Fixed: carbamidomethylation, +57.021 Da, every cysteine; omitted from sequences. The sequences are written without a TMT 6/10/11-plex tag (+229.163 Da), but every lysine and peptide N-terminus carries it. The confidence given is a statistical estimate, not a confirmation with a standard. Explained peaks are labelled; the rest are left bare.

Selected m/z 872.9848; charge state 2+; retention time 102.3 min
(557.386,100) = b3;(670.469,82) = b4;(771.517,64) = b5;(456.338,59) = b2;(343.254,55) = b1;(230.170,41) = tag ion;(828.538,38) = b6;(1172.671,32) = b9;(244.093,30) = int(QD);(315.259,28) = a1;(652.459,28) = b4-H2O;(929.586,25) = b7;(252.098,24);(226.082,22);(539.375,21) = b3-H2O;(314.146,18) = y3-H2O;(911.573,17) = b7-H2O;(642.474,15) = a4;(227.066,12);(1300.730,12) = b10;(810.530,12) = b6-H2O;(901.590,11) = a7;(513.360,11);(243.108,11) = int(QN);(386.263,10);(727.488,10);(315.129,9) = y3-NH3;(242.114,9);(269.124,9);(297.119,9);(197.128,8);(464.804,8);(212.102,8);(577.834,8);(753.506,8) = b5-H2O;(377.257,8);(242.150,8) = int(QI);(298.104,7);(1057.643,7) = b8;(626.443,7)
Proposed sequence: IITITGTQDQIQNA (very high, 99%)
PTMs: only the fixed ones
Monoisotopic mass: 1743.9570 Da
Precursor mass error: -1.1 ppm
Cleavages seen: 10 of 13
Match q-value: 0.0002
Taxon: Mus musculus
Observed mass: 1743.955 Da

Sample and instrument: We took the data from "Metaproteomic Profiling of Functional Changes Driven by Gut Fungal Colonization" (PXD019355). Sample source (organism): Mus musculus. Sample conditions: material: jejunal tissue. The enzyme used for digestion was trypsin. The instrument in this experiment was Orbitrap Fusion Lumos; ions were fragmented by HCD.